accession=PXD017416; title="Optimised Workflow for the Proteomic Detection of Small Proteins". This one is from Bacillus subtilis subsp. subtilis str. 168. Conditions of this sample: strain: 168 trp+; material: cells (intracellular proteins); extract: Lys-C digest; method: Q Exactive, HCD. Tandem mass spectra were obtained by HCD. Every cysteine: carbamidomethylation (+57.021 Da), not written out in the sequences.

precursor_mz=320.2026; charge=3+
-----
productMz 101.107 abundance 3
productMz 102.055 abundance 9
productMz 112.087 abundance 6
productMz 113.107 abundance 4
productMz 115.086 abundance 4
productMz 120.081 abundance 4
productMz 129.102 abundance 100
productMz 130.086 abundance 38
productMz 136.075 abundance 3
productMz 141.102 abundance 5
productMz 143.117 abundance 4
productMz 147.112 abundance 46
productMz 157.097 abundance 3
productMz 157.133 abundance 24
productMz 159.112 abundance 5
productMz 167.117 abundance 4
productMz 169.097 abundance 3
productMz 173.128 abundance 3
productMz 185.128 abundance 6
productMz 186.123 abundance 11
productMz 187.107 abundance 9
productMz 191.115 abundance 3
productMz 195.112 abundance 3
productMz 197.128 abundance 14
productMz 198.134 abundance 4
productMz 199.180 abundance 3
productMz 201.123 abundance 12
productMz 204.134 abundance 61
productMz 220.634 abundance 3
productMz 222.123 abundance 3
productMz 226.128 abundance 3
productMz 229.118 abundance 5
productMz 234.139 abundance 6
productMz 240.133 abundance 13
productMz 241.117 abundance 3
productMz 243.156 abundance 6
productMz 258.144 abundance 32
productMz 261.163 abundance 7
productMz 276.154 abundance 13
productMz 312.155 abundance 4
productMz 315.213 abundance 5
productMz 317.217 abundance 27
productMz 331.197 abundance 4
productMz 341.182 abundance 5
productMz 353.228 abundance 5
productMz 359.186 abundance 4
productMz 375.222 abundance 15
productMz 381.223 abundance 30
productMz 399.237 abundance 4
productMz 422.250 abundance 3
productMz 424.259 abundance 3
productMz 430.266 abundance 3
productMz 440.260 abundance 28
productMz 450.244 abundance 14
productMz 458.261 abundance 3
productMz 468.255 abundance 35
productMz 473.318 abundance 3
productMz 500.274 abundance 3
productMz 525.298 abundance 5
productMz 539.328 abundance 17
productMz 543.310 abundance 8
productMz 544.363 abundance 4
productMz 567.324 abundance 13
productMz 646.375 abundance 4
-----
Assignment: AIKETVIGK
Conf.: confident, 99%
Modified residues: none; Precursor mass error: +0.1 ppm; Share of listed intensity explained: 49%; Protein: Probable fructose-bisphosphate aldolase (fbaA, P13243); Protein's organism: Bacillus subtilis; Measured neutral mass: 957.586 Da; Stretches of unproven order: A1-I2, E4-T5
Fragment ions: 101.11 immonium K, 102.06 immonium E, 129.10 y1-H2O, 130.09 y1-NH3, 147.11 y1, 157.13 a2, 159.11 y3^2, 167.12 b2-H2O, 185.13 b2, 186.12 y2-H2O, 187.11 y2-NH3, 204.13 y2, 317.22 y3, 458.26 internal KETV, 525.30 b5-H2O, 543.31 b5, 646.38 y6